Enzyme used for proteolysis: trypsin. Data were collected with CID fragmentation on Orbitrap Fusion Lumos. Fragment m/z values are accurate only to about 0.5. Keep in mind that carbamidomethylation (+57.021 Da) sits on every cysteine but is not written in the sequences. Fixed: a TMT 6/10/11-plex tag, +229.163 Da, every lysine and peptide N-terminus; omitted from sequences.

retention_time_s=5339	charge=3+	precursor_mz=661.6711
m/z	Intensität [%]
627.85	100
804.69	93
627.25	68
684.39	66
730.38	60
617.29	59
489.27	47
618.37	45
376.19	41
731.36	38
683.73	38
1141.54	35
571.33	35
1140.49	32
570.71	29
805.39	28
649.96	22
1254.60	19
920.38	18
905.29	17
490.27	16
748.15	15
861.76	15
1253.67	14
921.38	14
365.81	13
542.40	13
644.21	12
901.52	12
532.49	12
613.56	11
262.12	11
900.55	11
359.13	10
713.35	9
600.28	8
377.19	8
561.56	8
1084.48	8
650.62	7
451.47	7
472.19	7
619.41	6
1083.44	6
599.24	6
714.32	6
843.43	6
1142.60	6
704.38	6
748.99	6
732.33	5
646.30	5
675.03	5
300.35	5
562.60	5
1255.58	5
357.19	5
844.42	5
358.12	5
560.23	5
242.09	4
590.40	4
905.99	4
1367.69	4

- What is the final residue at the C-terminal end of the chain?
  Residue: arginine (R).

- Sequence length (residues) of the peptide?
  Its length is 16 residues.

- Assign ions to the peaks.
  y2: 262.12
y3: 376.19
y4: 489.27
y6: 730.38
y6++: 365.81
y7: 843.43
y8: 900.55
y9++: 532.49
b3: 560.23
b5: 704.38
b6: 805.39
b7: 920.38
b8: 1083.44
b8++: 542.40
b9: 1140.49
b9++: 570.71
b10: 1253.67
b10++: 627.25
b12++: 748.15
b13++: 804.69
b14++: 861.76
b15++: 905.29
y3-NH3: 359.13
y4-NH3: 472.19
y6-NH3: 713.35
b4-NH3 or y5-NH3: 600.28
y5 or b4: 617.29
b11++ or y12++: 683.73
y3 M+1: 377.19
y4 M+1: 490.27

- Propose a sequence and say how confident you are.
  NTDGSTDYGILQINSR
P(correct): 0.99
Also possible: none found

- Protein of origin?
  Lysozyme C (LYZ, P00698, Gallus gallus), residues 64 to 79.

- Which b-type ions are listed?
  b3, b5, b6, b7, b8, b9, b10, b12, b13, b14 and b15.

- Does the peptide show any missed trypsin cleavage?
  Missed sites: 0.

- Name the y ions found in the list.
  y2, y3, y4, y6, y7, y8 and y9.